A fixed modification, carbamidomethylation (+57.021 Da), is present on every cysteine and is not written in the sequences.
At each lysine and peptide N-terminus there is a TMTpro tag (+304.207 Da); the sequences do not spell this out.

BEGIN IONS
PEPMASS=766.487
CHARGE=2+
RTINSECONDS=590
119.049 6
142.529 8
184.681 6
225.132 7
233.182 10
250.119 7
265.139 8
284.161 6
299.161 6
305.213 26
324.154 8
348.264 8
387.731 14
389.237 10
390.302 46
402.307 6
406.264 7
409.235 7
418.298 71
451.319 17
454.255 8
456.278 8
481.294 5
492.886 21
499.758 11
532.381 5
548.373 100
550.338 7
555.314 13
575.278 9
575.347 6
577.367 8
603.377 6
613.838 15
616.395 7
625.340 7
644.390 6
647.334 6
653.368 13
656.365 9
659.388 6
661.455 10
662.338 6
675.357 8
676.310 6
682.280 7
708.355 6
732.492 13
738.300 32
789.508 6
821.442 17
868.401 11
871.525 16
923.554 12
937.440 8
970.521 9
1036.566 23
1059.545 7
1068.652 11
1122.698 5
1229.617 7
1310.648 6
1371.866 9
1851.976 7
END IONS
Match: LPEVQLPK
Est. probability: 99%
Modifications: only the fixed ones; Chemical formula: C59[13C]14H124N12[15N]4O18; Monoisotopic mass: 1530.9631 Da; Matched intensity: 38%; Backbone bonds with an ion: 6 of 7; Protein match: Periaxin (PRX, Q9BXM0); Species: Homo sapiens; Stretches of unproven order: P2-E3
Annotated peaks:
ion	m/z
intact tag	305.213
a_1	390.302
b_1	418.298
y_1	451.319
y_2	548.373
a_3	616.395
b_3	644.390
y_3	661.455
y_4	789.508
b_5	871.525

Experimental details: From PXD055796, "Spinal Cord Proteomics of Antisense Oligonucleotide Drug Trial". The sample originates from Homo sapiens. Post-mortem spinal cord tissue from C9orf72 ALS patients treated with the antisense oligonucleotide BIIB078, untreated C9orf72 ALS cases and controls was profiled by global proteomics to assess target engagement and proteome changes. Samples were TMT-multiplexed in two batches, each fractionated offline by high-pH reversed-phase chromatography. Conditions of this sample: run type: fraction series; material: spinal cord tissue; extract: high-pH reversed-phase peptide fraction; fraction: 28. The digestion used trypsin. Spectra from Orbitrap Astral, fragmentation method HCD.